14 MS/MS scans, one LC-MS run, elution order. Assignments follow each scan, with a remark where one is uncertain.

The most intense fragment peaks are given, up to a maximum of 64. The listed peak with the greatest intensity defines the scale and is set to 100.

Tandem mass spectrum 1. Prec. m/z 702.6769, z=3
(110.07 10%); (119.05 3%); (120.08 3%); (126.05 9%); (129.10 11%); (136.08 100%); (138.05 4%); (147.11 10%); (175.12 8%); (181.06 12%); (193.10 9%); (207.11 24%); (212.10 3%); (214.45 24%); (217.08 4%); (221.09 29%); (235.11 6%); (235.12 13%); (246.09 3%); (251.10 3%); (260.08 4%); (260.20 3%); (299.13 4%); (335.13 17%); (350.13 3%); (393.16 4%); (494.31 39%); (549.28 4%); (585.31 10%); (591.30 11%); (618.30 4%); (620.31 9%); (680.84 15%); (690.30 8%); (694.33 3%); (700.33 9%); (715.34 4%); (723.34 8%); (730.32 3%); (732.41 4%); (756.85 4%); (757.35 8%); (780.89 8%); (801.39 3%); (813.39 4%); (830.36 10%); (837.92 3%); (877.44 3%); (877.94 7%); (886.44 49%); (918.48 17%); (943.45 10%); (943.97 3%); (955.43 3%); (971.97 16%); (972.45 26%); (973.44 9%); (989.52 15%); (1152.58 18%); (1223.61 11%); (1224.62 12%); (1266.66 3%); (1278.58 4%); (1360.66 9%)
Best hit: YGNPNSLHAYAGETHPHIK
Confidence in the match: very high
Peak assignments: 110.07 [Imm-H]; 129.10 [y1-H2O+]; 136.08 [Imm-Y]; 147.11 [y1+]; 193.10 [a2+]; 207.11 [internal AY-CO]; 212.10 [internal NP]; 221.09 [b2+]; 235.11 [internal AY]; 235.12 [internal HP]; 260.20 [y2+]; 299.13 [internal PNS]; 335.13 [b3+]; 494.31 [y4+]; 549.28 [internal PNSLH]; 591.30 [y16+++]; 620.31 [internal PNSLHA]; 680.84 [y12++]; 732.41 [y6+]; 780.89 [y14++]; 837.92 [y15++]; 877.44 [y16-H2O++]; 877.94 [y16-NH3++]; 886.44 [y16++]; 918.48 [y8+]; 971.97 [y18++]; 989.52 [y9+]; 1152.58 [y10+]; 1223.61 [y11+]; 1224.62 [y11+ M+1]; 1360.66 [y12+]

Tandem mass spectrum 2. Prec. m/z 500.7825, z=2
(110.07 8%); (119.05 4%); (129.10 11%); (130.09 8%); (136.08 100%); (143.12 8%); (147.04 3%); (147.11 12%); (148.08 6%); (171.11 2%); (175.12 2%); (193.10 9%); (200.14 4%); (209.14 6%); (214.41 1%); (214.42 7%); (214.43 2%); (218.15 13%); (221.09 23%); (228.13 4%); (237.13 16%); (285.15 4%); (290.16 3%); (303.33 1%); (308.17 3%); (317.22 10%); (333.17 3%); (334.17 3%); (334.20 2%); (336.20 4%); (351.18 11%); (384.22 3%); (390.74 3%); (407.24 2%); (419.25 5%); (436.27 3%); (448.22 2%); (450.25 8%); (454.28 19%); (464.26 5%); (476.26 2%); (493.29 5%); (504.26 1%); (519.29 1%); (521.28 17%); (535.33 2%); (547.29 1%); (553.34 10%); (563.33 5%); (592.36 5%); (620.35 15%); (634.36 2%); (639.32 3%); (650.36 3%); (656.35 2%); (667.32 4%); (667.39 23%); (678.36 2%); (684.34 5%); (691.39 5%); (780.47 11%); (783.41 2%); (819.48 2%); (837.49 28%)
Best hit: YGLNVHVAK
Confidence in the match: very high
Peak assignments: 110.07 [Imm-H]; 129.10 [y1-H2O+]; 130.09 [y1-NH3+]; 136.08 [Imm-Y]; 143.12 [internal GL-CO]; 147.11 [y1+]; 171.11 [internal GL]; 193.10 [a2+]; 200.14 [y2-H2O+]; 209.14 [internal VH-CO]; 218.15 [y2+]; 221.09 [b2+]; 228.13 [internal LN]; 237.13 [internal VH]; 285.15 [internal GLN]; 308.17 [internal HVA]; 317.22 [y3+]; 334.17 [b3+]; 334.20 [y6++]; 336.20 [internal VHV]; 351.18 [internal NVH]; 384.22 [internal GLNV]; 390.74 [y7++]; 407.24 [internal VHVA]; 419.25 [y8++]; 436.27 [y4-H2O+]; 448.22 [b4+]; 450.25 [internal NVHV]; 454.28 [y4+]; 464.26 [internal LNVH]; 519.29 [a5+]; 547.29 [b5+]; 553.34 [y5+]; 650.36 [y6-NH3+]; 656.35 [a6+]; 667.32 [b6-NH3+]; 667.39 [y6+]; 684.34 [b6+]; 780.47 [y7+]; 783.41 [b7+]; 837.49 [y8+]

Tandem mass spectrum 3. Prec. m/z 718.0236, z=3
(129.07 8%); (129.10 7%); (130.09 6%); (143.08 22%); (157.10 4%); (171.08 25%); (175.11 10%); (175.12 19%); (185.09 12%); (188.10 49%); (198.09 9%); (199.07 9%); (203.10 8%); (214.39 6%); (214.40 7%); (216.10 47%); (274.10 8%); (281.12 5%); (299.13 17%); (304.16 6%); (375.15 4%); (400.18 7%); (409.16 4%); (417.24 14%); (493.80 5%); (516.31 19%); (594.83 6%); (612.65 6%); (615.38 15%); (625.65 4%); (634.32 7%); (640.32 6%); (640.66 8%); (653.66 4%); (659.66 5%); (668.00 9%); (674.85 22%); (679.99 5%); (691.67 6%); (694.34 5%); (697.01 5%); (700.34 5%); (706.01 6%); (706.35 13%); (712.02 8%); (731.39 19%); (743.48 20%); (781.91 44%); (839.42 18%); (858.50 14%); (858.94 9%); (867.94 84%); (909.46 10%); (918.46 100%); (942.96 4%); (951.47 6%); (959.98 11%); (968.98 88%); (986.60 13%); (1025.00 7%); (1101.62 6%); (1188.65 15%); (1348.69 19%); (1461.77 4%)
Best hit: NTTTGDTLC[Carbamidomethyl]SDKDKVVLER
Confidence in the match: very high
Peak assignments: 175.11 [internal TT-CO]; 175.12 [y1+]; 185.09 [internal TT-H2O]; 188.10 [a2+]; 198.09 [b2-H2O+]; 199.07 [b2-NH3+]; 203.10 [internal TT]; 216.10 [b2+]; 274.10 [internal TGD]; 299.13 [b3-H2O+]; 304.16 [y2+]; 375.15 [internal TTGD]; 400.18 [b4-H2O+]; 417.24 [y3+]; 493.80 [y8++]; 516.31 [y4+]; 594.83 [y10++]; 612.65 [y16+++]; 615.38 [y5+]; 674.85 [y11++]; 712.02 [parent-H2O+++]; 731.39 [y12++]; 743.48 [y6+]; 781.91 [y13++]; 839.42 [y14++]; 858.50 [y7+]; 858.94 [y15-H2O++]; 867.94 [y15++]; 909.46 [y16-H2O++]; 918.46 [y16++]; 959.98 [y17-H2O++]; 968.98 [y17++]; 986.60 [y8+]; 1101.62 [y9+]; 1188.65 [y10+]; 1348.69 [y11+]; 1461.77 [y12+]

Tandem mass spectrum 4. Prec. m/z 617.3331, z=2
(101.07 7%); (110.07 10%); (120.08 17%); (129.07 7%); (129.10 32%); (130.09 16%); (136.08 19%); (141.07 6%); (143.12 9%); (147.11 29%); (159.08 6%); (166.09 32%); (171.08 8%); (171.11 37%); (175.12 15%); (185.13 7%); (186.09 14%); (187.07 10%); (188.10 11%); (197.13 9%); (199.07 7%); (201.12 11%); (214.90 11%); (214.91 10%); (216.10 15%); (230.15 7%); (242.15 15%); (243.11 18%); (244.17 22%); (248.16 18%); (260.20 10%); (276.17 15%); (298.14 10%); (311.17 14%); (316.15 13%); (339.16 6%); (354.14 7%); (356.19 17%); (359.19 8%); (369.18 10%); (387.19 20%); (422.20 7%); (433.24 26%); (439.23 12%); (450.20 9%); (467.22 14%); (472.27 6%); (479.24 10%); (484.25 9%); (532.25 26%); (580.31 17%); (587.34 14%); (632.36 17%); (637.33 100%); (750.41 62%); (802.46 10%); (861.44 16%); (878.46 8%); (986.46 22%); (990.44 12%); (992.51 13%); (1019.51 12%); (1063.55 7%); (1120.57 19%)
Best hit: LGANQLGFGQTK
Confidence in the match: very high
Peak assignments: 101.07 [Imm-Q]; 120.08 [Imm-F]; 129.07 [internal GA]; 129.10 [y1-H2O+]; 130.09 [y1-NH3+]; 143.12 [a2+]; 147.11 [y1+]; 171.11 [b2+]; 186.09 [internal AN]; 230.15 [y2-H2O+]; 242.15 [b3+]; 243.11 [internal NQ]; 248.16 [y2+]; 339.16 [b4-NH3+]; 356.19 [b4+]; 359.19 [y3-NH3+]; 433.24 [y4+]; 467.22 [b5-NH3+]; 484.25 [b5+]; 580.31 [y5+]; 637.33 [y6+]; 750.41 [y7+]; 861.44 [y8-NH3+]; 878.46 [y8+]; 992.51 [y9+]; 1063.55 [y10+]; 1120.57 [y11+]

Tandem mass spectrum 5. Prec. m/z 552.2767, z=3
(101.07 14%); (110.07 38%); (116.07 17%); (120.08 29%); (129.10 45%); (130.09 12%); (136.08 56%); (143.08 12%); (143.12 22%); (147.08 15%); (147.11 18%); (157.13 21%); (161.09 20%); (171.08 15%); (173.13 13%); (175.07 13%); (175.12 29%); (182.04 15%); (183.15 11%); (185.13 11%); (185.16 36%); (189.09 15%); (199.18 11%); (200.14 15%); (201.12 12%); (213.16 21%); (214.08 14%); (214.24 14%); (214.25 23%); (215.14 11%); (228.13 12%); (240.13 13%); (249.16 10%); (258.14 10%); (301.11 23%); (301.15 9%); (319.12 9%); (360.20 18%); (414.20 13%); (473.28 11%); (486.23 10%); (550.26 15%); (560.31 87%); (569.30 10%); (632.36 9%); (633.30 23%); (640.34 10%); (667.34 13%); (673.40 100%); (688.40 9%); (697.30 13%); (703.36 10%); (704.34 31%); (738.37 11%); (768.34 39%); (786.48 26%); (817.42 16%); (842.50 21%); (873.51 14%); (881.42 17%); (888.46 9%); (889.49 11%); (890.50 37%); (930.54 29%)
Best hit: STTSVNLAIAM[Oxidation]AM[Oxidation]QGK
Confidence in the match: high
Peak assignments: 101.07 [Imm-Q]; 129.10 [y1-H2O+]; 130.09 [y1-NH3+]; 147.11 [y1+]; 161.09 [a2+]; 171.08 [b2-H2O+]; 189.09 [b2+]; 550.26 [y5+]; 633.30 [y6-CH4SO+]; 697.30 [y6+]; 703.36 [b7+]; 704.34 [y7-CH4SO+]; 768.34 [y7+]; 817.42 [y8-CH4SO+]; 881.42 [y8+]; 888.46 [y9-CH4SO+]

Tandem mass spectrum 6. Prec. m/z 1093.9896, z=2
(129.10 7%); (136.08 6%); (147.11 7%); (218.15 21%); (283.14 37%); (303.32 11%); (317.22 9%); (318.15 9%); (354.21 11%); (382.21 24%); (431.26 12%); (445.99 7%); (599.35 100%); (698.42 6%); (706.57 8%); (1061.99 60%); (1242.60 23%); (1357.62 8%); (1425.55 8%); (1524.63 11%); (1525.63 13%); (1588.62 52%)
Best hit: ATYAM[Oxidation]EFDHYDEVPANVAK
Confidence in the match: high
Peak assignments: 129.10 [y1-H2O+]; 136.08 [Imm-Y]; 147.11 [y1+]; 218.15 [y2+]; 283.14 [internal PAN]; 317.22 [y3+]; 318.15 [b3-H2O+]; 382.21 [internal VPAN]; 431.26 [y4+]; 599.35 [y6+]; 698.42 [y7+]; 1061.99 [parent-CH4SO++]; 1242.60 [y11+]; 1357.62 [y12+]; 1524.63 [b13-CH4SO+]; 1525.63 [b13-CH4SO+ M+1]; 1588.62 [b13+]

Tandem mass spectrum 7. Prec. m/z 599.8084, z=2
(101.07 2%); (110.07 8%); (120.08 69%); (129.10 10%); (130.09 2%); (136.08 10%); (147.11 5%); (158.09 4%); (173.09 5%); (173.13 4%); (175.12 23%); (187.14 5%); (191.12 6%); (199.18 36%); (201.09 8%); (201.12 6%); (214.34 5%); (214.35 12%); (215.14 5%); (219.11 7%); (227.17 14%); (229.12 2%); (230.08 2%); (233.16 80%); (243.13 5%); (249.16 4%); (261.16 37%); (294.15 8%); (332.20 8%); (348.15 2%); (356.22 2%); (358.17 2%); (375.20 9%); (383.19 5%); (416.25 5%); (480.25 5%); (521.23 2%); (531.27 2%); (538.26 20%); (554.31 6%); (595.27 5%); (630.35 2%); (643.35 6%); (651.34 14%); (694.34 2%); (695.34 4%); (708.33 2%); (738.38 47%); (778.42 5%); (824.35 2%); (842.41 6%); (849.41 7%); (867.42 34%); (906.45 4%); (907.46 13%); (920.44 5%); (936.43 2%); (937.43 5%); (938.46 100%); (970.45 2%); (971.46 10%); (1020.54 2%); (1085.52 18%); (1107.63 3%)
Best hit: LFAESLYAER
Confidence in the match: low
Alternatives: IFAESLYAER - low
Mass alone cannot separate the I and L versions.
Peak assignments, taking the likeliest candidate: 120.08 [Imm-F]; 136.08 [Imm-Y]; 158.09 [y1-NH3+]; 173.09 [internal AE-CO]; 173.13 [internal SL-CO]; 175.12 [y1+]; 191.12 [internal FA-CO]; 201.09 [internal AE]; 201.12 [internal SL]; 219.11 [internal FA]; 233.16 [a2+]; 261.16 [b2+]; 332.20 [b3+]; 348.15 [internal FAE]; 358.17 [y3-NH3+]; 375.20 [y3+]; 521.23 [y4-NH3+]; 538.26 [y4+]; 651.34 [y5+]; 738.38 [y6+]; 849.41 [y7-H2O+]; 867.42 [y7+]; 920.44 [y8-H2O+]; 938.46 [y8+]; 1085.52 [y9+]

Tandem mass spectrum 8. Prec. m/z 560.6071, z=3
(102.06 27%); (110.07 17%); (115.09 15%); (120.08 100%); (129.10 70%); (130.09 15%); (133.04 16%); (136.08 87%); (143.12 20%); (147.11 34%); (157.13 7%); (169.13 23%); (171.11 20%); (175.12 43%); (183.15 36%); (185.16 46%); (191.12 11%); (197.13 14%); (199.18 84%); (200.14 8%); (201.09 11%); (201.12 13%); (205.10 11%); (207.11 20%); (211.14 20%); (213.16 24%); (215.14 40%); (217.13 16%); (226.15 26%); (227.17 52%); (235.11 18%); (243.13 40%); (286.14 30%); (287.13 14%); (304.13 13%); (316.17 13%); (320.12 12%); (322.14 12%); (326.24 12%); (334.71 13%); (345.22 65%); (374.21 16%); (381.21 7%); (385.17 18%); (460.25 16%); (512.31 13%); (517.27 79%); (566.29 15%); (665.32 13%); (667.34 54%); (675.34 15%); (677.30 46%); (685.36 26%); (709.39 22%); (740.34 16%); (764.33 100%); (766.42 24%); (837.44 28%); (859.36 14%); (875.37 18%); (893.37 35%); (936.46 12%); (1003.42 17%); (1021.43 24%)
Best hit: LIVADFGAESC[Carbamidomethyl]GDAVR
Confidence in the match: very high
Peak assignments: 102.06 [Imm-E]; 120.08 [Imm-F]; 133.04 [Imm-C(cam)]; 175.12 [y1+]; 199.18 [a2+]; 227.17 [b2+]; 286.14 [internal VAD]; 320.12 [internal DFG]; 326.24 [b3+]; 345.22 [y3+]; 460.25 [y4+]; 512.31 [b5+]; 517.27 [y5+]; 677.30 [y6+]; 764.33 [y7+]; 875.37 [y8-H2O+]; 893.37 [y8+]; 1003.42 [y10-H2O+]; 1021.43 [y10+]

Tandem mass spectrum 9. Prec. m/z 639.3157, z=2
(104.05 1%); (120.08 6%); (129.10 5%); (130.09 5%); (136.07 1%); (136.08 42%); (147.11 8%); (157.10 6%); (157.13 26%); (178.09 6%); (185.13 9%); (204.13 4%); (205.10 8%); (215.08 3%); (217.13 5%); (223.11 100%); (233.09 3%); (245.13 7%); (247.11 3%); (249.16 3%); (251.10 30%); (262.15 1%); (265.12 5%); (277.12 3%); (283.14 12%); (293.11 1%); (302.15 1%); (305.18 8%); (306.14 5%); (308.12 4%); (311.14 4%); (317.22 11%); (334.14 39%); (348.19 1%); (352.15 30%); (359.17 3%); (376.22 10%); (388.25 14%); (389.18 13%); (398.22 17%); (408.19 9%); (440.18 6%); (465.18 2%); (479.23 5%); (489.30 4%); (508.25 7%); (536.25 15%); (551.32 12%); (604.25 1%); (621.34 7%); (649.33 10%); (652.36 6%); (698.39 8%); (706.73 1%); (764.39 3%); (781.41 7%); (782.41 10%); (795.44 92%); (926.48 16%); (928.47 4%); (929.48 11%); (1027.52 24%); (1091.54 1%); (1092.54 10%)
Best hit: SYTMPFYAGIK
Confidence in the match: very high
Peak assignments: 104.05 [Imm-M]; 120.08 [Imm-F]; 129.10 [y1-H2O+]; 130.09 [y1-NH3+]; 136.08 [Imm-Y]; 147.11 [y1+]; 217.13 [internal PF-CO]; 223.11 [a2+]; 233.09 [b2-H2O+]; 245.13 [internal PF]; 247.11 [internal YT-H2O]; 251.10 [b2+]; 265.12 [internal YT]; 283.14 [internal FY-CO]; 311.14 [internal FY]; 317.22 [y3+]; 334.14 [b3-H2O+]; 352.15 [b3+]; 388.25 [y4+]; 398.22 [y7++]; 408.19 [internal PFY]; 465.18 [b4-H2O+]; 479.23 [internal PFYA]; 536.25 [internal PFYAG]; 551.32 [y5+]; 649.33 [internal PFYAGI]; 698.39 [y6+]; 795.44 [y7+]; 926.48 [y8+]; 1027.52 [y9+]
Likely interfering peptide: AIYFEYIATGK (2+, m/z 638.33): 185.13 [b2+]; 204.13 [y2+]; 305.18 [y3+]; 348.19 [b3+]; 376.22 [y4+]; 489.30 [y5+]; 652.36 [y6+]; 781.41 [y7+]; 928.47 [y8+]; 1091.54 [y9+]

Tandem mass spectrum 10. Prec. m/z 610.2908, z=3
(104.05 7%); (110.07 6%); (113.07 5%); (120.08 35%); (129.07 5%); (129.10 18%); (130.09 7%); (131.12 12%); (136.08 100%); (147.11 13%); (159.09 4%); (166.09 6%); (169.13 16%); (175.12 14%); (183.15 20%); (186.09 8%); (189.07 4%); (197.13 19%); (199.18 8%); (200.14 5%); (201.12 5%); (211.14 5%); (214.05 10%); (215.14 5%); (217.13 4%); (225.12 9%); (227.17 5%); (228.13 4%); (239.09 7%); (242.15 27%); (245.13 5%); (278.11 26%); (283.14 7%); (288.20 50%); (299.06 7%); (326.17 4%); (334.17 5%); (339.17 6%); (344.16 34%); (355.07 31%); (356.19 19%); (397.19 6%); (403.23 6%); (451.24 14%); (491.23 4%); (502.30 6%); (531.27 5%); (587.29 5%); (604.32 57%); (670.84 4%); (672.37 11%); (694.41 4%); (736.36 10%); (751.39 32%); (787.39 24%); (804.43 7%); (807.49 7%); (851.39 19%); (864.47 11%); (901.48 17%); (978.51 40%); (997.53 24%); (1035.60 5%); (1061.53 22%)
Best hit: GGYFPVM[Oxidation]PIDSM[Oxidation]VDLR
Confidence in the match: very high
Peak assignments: 104.05 [Imm-M]; 120.08 [Imm-F]; 136.08 [Imm-Y]; 175.12 [y1+]; 278.11 [b3+]; 288.20 [y2+]; 326.17 [internal PID]; 344.16 [internal PVM[Oxidation]]; 403.23 [y3+]; 491.23 [internal FPVM[Oxidation]]; 502.30 [y4+]; 531.27 [y9++]; 672.37 [y6-CH4SO+]; 736.36 [y6+]; 787.39 [y7-CH4SO+]; 851.39 [y7+]; 997.53 [y9-CH4SO+]; 1061.53 [y9+]

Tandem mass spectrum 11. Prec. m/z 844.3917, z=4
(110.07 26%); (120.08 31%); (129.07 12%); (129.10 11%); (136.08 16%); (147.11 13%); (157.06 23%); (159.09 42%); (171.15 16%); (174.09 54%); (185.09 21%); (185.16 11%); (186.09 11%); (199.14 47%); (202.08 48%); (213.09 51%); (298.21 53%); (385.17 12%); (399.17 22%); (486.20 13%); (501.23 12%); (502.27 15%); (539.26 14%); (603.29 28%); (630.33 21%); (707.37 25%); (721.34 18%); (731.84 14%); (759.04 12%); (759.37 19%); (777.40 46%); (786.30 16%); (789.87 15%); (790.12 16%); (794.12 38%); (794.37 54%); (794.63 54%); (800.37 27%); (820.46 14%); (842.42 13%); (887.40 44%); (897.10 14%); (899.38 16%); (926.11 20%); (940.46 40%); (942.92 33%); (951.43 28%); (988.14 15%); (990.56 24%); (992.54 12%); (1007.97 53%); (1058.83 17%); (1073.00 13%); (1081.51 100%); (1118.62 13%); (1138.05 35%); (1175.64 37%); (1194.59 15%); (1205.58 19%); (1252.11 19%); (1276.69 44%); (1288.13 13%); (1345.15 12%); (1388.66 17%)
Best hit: NSPDWSNADLIFLQSSHAADAGHYFQQAAGR
Confidence in the match: very high
Peak assignments: 110.07 [Imm-H]; 120.08 [Imm-F]; 129.07 [internal AG]; 136.08 [Imm-Y]; 159.09 [Imm-W]; 174.09 [a2+]; 185.09 [internal SP]; 186.09 [internal NA]; 202.08 [b2+]; 213.09 [internal PD]; 399.17 [internal PDW]; 486.20 [internal SPDW]; 502.27 [y5+]; 539.26 [y9++]; 603.29 [y11++]; 630.33 [y6+]; 721.34 [y20+++]; 731.84 [y14++]; 759.04 [y21+++]; 759.37 [y21+++ M+1]; 777.40 [y7+]; 794.12 [y29++++]; 794.37 [y29++++ M+1]; 794.63 [y29++++ M+2]; 800.37 [y15++]; 887.40 [y17++]; 940.46 [y8+]; 942.92 [y18-NH3++]; 951.43 [y18++]; 1007.97 [y19++]; 1073.00 [y20-NH3++]; 1081.51 [y20++]; 1138.05 [y21++]; 1194.59 [y22++]; 1205.58 [y11+]; 1252.11 [y23++]

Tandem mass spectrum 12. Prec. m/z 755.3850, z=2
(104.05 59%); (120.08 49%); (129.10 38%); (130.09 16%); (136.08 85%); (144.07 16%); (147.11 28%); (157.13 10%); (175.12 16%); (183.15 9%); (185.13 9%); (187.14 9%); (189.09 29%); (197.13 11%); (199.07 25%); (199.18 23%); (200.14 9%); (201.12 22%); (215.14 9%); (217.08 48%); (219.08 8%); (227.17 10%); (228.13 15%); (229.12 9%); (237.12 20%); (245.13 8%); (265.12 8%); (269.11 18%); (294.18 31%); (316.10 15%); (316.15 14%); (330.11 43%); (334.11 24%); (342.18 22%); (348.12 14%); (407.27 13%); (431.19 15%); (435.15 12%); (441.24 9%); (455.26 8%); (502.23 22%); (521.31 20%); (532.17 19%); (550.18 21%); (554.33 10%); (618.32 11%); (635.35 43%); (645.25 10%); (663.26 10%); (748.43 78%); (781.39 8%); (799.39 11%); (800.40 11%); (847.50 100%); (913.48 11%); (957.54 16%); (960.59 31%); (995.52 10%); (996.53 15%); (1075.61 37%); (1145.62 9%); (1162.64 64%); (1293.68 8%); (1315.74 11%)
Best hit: DAM[Oxidation]SEIVLNNLFK
Confidence in the match: very high
Peak assignments: 104.05 [Imm-M]; 120.08 [Imm-F]; 129.10 [y1-H2O+]; 130.09 [y1-NH3+]; 147.11 [y1+]; 189.09 [internal SE-CO]; 199.07 [internal SE-H2O]; 200.14 [internal LN-CO]; 217.08 [internal SE]; 219.08 [internal AM[Oxidation]]; 228.13 [internal LN]; 294.18 [y2+]; 316.10 [b3-H2O+]; 334.11 [b3+]; 342.18 [internal LNN]; 407.27 [y3+]; 435.15 [internal AM[Oxidation]SE]; 441.24 [internal VLNN]; 455.26 [internal LNNL]; 521.31 [y4+]; 532.17 [b5-H2O+]; 550.18 [b5+]; 618.32 [y5-NH3+]; 635.35 [y5+]; 645.25 [b6-H2O+]; 663.26 [b6+]; 748.43 [y6+]; 847.50 [y7+]; 960.59 [y8+]

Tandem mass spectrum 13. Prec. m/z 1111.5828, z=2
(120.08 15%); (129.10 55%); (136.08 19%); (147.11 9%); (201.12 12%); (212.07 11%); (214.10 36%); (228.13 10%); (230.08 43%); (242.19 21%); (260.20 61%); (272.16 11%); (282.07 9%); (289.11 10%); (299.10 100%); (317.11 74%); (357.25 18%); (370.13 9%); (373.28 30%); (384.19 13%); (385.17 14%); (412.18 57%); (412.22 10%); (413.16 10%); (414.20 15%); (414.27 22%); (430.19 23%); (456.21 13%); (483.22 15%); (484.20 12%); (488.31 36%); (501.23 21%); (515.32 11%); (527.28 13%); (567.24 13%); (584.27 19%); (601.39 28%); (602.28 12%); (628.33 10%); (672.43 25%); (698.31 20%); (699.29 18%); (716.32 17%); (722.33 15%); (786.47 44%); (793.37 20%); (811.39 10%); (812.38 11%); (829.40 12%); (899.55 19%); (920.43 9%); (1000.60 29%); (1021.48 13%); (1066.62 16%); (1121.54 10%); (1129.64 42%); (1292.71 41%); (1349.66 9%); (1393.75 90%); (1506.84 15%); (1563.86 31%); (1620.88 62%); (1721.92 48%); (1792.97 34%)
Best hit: DNSLATGGITYETLKALNVEL
Confidence in the match: very high
Peak assignments: 136.08 [Imm-Y]; 201.12 [internal SL]; 212.07 [b2-H2O+]; 228.13 [internal LN]; 230.08 [b2+]; 242.19 [internal LK]; 272.16 [internal SLA]; 289.11 [a3+]; 299.10 [b3-H2O+]; 317.11 [b3+]; 412.18 [b4-H2O+]; 413.16 [b4-NH3+]; 414.27 [internal TLKA]; 430.19 [b4+]; 483.22 [b5-H2O+]; 484.20 [b5-NH3+]; 501.23 [b5+]; 584.27 [b6-H2O+]; 602.28 [b6+]; 698.31 [b8-H2O+]; 699.29 [b8-NH3+]; 716.32 [b8+]; 786.47 [y7+]; 811.39 [b9-H2O+]; 812.38 [b9-NH3+]; 829.40 [b9+]; 899.55 [y8+]; 1000.60 [y9+]; 1129.64 [y10+]; 1292.71 [y11+]; 1393.75 [y12+]; 1506.84 [y13+]; 1563.86 [y14+]; 1620.88 [y15+]; 1721.92 [y16+]; 1792.97 [y17+]

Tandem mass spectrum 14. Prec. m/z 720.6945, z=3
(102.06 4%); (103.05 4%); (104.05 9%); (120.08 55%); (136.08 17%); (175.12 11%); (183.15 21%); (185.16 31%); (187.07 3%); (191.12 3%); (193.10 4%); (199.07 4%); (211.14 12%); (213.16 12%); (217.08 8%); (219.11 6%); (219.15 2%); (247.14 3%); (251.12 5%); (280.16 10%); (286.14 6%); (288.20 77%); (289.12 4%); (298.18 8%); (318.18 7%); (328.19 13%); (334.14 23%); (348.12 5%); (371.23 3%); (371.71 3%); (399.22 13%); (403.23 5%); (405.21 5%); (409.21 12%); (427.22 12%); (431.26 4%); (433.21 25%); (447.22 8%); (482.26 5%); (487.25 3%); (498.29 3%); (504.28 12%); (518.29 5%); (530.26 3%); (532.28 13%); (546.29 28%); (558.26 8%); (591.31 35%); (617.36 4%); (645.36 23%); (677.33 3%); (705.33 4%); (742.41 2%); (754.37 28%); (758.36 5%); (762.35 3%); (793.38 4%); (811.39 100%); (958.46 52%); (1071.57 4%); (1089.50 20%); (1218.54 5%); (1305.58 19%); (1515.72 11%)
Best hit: IVDAFVPLSEMFGYSTDLR
Confidence in the match: very high
Peak assignments: 102.06 [Imm-E]; 104.05 [Imm-M]; 120.08 [Imm-F]; 136.08 [Imm-Y]; 175.12 [y1+]; 183.15 [internal PL-CO]; 185.16 [a2+]; 187.07 [internal DA]; 191.12 [internal AF-CO]; 199.07 [internal SE-H2O]; 211.14 [internal PL]; 213.16 [b2+]; 217.08 [internal SE]; 219.11 [internal AF]; 219.15 [internal FV-CO]; 247.14 [internal FV]; 280.16 [internal PLS-H2O]; 286.14 [internal VDA]; 288.20 [y2+]; 298.18 [internal PLS]; 318.18 [internal AFV]; 328.19 [b3+]; 334.14 [internal DAF]; 348.12 [internal SEM]; 371.23 [a4+]; 399.22 [b4+]; 403.23 [y3+]; 427.22 [internal PLSE]; 433.21 [internal VDAF]; 487.25 [y4-NH3+]; 504.28 [y4+]; 518.29 [a5+]; 546.29 [b5+]; 558.26 [internal PLSEM]; 591.31 [y5+]; 617.36 [a6+]; 645.36 [b6+]; 705.33 [internal PLSEMF]; 742.41 [b7+]; 754.37 [y6+]; 758.36 [y13++]; 793.38 [y7-H2O+]; 811.39 [y7+]; 958.46 [y8+]; 1071.57 [b10+]; 1089.50 [y9+]; 1218.54 [y10+]; 1305.58 [y11+]; 1515.72 [y13+]

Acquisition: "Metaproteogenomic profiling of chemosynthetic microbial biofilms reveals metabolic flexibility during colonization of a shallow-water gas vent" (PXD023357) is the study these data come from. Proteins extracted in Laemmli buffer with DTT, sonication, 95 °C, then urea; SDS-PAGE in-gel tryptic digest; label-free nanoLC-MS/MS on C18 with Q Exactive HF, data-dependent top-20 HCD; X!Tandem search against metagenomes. Sample details: organism: microbial mat metagenome (Epsilon- and Gammaproteobacteria); material: filamentous microbial biofilm; setting: shallow-water marine gas vent, about 3 m depth; extract: total protein, Laemmli buffer and urea, in-gel trypsin digest; method: label-free nanoLC-MS/MS, C18, Q Exactive HF, data-dependent acquisition. Peptides were produced with trypsin as the protease.